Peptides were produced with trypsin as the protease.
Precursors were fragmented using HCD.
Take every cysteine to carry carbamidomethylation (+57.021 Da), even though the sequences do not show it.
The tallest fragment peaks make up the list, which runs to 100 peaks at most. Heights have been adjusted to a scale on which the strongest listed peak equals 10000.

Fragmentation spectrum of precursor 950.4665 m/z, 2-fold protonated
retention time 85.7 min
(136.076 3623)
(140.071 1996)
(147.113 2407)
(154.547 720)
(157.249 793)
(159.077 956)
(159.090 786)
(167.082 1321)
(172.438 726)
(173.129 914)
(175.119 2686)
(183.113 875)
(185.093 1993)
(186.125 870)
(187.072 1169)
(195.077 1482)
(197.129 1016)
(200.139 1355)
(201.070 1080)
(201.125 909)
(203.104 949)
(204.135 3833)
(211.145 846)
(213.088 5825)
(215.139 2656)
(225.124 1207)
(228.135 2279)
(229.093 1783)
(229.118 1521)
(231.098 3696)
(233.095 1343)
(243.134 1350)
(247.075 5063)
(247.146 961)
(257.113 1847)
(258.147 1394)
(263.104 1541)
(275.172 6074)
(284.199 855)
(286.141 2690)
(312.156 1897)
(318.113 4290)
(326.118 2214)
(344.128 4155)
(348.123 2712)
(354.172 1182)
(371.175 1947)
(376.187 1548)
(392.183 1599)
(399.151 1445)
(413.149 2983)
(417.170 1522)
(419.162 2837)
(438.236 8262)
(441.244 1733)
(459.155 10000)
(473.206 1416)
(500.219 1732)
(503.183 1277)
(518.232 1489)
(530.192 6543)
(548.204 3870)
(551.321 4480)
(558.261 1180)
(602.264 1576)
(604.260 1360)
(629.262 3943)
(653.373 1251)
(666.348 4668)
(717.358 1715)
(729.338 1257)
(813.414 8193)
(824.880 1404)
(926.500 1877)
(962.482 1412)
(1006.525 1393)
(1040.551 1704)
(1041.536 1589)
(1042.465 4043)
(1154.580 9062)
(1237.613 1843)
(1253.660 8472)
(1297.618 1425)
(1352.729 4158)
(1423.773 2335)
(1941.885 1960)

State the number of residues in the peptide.
Peptide length = 17 residues.

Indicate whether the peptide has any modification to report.
No, nothing to report.

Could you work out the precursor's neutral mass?
In daltons, 1898.918, from (m/z − 1.00728) × 2.

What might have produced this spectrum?
ETMDAVVNNIFDLYAGK (99%)

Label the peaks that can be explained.
136.08 Y immonium | 147.11 y1 | 159.08 internal DA-CO | 186.13 y2-H2O | 187.07 internal DA | 200.14 internal NI-CO | 201.13 internal DL-CO | 203.10 a2 | 204.14 y2 | 213.09 b2-H2O | 228.14 internal NI | 229.09 internal NN | 229.12 internal DL | 231.10 b2 | 233.10 internal TM | 247.08 internal MD | 258.15 y3-NH3 | 263.10 internal FD | 275.17 y3 | 286.14 internal DAV | 318.11 internal MDA | 344.13 b3-H2O | 348.12 internal TMD | 376.19 internal IFD | 392.18 internal DLY | 419.16 internal TMDA | 438.24 y4 | 441.24 internal VNNI | 459.16 b4-H2O | 530.19 b5-H2O | 548.20 b5 | 551.32 y5 | 629.26 b6-H2O | 666.35 y6 | 813.41 y7 | 926.50 y8 | 1040.55 y9 | 1154.58 y10 | 1253.66 y11 | 1352.73 y12 | 1423.77 y13

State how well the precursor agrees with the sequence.
m/z calculated: 950.4615. Resulting error: +5.3 ppm.

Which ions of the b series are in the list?
b2 and b5.